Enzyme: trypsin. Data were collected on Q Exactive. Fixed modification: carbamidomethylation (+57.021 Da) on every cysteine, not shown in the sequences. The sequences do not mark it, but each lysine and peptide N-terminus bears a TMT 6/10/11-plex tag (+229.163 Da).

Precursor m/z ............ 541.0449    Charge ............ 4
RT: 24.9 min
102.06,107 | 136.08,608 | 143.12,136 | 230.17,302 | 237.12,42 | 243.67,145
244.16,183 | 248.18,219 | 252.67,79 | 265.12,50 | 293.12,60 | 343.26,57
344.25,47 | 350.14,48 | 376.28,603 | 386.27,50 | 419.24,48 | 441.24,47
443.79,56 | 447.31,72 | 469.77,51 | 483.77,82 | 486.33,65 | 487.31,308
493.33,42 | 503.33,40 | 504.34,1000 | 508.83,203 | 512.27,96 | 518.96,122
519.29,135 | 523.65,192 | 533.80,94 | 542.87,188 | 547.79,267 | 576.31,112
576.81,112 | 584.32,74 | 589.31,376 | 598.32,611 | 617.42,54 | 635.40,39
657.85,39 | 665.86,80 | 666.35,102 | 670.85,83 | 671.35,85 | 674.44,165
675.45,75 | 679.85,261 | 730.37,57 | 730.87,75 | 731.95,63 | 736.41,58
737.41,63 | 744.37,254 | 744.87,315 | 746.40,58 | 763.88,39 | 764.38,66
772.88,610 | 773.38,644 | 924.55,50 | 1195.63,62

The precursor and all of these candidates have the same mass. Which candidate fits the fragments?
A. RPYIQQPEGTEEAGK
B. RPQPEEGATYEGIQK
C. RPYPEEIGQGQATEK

Final answer: B, RPQPEEGATYEGIQK. Matching the b and y ions to the spectrum gives 4 for A, 15 for B and 2 for C.

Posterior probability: 99%
Peaks accounted for:
ion	m/z
y1	376.28
y2	504.34
y2^2	252.67
y3	617.42
y4	674.44
b1	386.27
b5^2	419.24
b6^2	483.77
b7^2	512.27
b8^2	547.79
b9	1195.63
b9^2	598.32
b10^2	679.85
b11^2	744.37
b12^2	772.88
y2-H2O	486.33
y2-NH3	487.31
y2-NH3^2	244.16
b9-H2O^2	589.31
b10-H2O^2	670.85
b12-H2O^2	763.88
int TY-CO	237.12
int TY	265.12
int YE	293.12
int YEG	350.14
immonium E	102.06
immonium Y	136.08
intact tag	230.17
b10-H2O^2 iso1	671.35
b11^2 iso1	744.87
b12-H2O^2 iso1	764.38
b12^2 iso1	773.38